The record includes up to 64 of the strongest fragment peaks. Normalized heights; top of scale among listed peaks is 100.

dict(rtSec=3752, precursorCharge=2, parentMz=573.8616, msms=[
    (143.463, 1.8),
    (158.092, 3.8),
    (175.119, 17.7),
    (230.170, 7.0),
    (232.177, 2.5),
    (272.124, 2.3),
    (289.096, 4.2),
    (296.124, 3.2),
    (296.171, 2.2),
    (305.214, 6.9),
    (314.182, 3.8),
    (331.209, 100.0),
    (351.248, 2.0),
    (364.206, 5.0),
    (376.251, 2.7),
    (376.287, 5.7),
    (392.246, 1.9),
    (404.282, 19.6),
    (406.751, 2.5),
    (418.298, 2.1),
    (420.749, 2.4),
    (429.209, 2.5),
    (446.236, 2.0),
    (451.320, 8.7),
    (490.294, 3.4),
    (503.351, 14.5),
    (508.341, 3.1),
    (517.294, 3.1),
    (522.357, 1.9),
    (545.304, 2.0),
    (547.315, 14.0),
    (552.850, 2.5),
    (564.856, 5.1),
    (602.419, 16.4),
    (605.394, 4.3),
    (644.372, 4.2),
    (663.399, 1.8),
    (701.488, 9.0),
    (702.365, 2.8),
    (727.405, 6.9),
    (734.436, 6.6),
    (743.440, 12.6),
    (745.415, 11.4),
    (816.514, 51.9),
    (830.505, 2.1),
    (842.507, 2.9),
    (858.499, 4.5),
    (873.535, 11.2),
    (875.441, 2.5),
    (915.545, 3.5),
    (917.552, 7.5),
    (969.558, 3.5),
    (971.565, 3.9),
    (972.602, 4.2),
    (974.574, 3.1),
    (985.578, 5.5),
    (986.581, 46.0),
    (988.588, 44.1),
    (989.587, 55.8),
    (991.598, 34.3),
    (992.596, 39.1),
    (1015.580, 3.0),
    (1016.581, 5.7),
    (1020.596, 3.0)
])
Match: [+304.2071]-VVVVDGVR [0.99]
Monoisotopic mass: 1145.7093 Da
Error: -0.6 ppm
Bonds covered: 7 of 7
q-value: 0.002
Protein: Trifunctional enzyme subunit beta, mitochondrial (HADHB, P55084)
Protein positions: 54-61
Protein's organism: Homo sapiens
Matched peaks:
y1	175.12
y3	331.21
y4	446.24
y5	545.30
y6	644.37
y7	743.44
b1	404.28
b2	503.35
b3	602.42
b4	701.49
b5	816.51
b6	873.54
b7	972.60
y1-NH3	158.09
y3-NH3	314.18
y4-NH3	429.21
a1	376.29
p-H2O(2+)	564.86
internal VDG	272.12
whole tag	305.21

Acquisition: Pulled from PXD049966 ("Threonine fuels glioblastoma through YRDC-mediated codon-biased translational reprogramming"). Origin (species): Homo sapiens. Sample details: strain: GSC456; material: glioblastoma stem cells; health: glioblastoma; fraction: 04. The protein sample was treated with trypsin for digestion. Recorded with HCD fragmentation (instrument: Orbitrap Fusion Lumos).